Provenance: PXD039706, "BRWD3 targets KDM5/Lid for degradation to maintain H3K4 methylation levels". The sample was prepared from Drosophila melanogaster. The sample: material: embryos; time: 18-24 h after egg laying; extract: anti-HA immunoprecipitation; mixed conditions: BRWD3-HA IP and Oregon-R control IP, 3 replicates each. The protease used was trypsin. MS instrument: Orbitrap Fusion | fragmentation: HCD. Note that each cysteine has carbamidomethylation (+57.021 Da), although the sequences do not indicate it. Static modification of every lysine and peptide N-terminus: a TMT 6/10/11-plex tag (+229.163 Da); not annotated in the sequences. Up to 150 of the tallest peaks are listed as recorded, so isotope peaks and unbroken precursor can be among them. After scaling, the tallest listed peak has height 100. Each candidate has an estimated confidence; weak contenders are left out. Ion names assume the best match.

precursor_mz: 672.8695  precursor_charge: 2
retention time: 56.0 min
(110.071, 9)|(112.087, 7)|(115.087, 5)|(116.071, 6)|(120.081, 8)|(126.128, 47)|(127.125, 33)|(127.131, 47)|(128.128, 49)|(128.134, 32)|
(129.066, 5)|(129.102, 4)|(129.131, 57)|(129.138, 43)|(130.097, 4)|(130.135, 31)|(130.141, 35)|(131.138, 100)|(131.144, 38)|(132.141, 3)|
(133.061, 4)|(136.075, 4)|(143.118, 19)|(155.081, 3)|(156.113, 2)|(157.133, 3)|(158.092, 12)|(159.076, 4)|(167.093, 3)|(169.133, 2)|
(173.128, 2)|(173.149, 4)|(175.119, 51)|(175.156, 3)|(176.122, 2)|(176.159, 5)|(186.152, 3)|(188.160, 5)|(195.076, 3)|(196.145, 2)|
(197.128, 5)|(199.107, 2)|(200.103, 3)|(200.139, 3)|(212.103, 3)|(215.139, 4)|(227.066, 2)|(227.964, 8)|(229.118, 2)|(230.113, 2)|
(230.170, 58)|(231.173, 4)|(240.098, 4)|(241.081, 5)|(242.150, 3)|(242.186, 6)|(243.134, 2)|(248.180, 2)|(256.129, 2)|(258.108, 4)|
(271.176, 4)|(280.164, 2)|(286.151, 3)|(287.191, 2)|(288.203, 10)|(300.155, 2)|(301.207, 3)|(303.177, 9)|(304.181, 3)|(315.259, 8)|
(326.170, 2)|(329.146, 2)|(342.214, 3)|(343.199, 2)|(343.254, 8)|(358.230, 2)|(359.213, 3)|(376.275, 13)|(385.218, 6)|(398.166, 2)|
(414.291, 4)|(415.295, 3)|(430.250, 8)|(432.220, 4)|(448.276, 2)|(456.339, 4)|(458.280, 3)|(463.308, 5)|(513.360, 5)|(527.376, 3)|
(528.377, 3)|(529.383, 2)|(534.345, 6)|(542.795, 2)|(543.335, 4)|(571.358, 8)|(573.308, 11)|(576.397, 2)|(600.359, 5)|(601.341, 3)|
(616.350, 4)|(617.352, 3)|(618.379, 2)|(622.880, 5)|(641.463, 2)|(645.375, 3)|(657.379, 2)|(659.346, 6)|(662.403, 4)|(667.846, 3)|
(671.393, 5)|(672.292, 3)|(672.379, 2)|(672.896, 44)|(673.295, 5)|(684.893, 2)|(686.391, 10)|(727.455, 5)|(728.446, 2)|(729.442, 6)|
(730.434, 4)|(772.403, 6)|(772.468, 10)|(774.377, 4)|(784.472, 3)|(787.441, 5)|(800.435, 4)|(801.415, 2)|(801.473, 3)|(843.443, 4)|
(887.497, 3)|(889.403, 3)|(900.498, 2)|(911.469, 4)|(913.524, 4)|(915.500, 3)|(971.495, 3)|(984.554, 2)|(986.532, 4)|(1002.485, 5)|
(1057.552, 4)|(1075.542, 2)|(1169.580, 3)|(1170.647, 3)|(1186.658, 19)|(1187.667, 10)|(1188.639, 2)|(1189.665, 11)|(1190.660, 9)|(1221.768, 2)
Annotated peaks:
mz,ion
112.087,imm. R-NH3
126.128,reporter
127.125,reporter
127.131,reporter
128.128,reporter
128.134,reporter
129.131,reporter
129.138,reporter
130.135,reporter
130.141,reporter
131.138,reporter
131.144,reporter
132.141,reporter isotope
158.092,y1-NH3
175.119,y1
176.122,y1 isotope
230.170,whole tag
231.173,whole tag isotope
271.176,y2-NH3
288.203,y2
315.259,a1
343.254,b1
456.339,b2
659.346,y5
686.391,b4
774.377,y6
800.435,b5
889.403,y7
911.469,b6-NH3
1002.485,y8
Candidate: LLDDNQELR
Est. probability: 99%
Molecular formula: C54[13C]4H98N15[15N]O20
Theoretical neutral mass: 1343.7248 Da
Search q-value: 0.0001
From protein: GM03282p (Ccdc85, Q95SC8)
Protein positions: 308-316
Species: Drosophila melanogaster
Residues the ladder does not order: Q6-E7